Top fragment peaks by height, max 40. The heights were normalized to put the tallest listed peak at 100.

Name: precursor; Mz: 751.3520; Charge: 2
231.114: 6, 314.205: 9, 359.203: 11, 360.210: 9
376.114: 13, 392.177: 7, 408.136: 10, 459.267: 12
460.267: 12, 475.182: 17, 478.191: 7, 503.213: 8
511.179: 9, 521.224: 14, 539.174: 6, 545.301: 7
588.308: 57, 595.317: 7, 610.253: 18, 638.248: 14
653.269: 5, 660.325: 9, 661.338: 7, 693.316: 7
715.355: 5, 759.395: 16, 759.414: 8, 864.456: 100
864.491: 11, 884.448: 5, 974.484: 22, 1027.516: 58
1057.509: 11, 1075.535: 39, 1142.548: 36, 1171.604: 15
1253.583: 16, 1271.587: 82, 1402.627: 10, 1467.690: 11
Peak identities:
* 459.267 = y4
* 588.308 = y5 +E
* 864.456 = y7 +LY
* 1027.516 = y8 +Y
* 1142.548 = y9 +D
* 1271.587 = y10 +E
* 1402.627 = y11 +M
* 231.114 = b2 +VM
* 475.182 = b4 +ED
* 638.248 = b5 +Y
* 1253.583 = y10-H2O
* 610.253 = a5
* 376.114 = int(MED)
* 408.136 = int(EDY)
* 478.191 = int(YEQG)
* 521.224 = int(EDYL)
Best match: VMEDYLYEQGVR
Probability: 99%
Modifications: none | Chemical formula: C66H100N16O22S | Monoisotopic mass: 1500.6919 Da | Error: -1.6 ppm | Cleavages seen: 7 of 11 | Precursor neutral mass: 1500.689 Da

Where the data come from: Protease: trypsin. MS instrument: timsTOF Pro.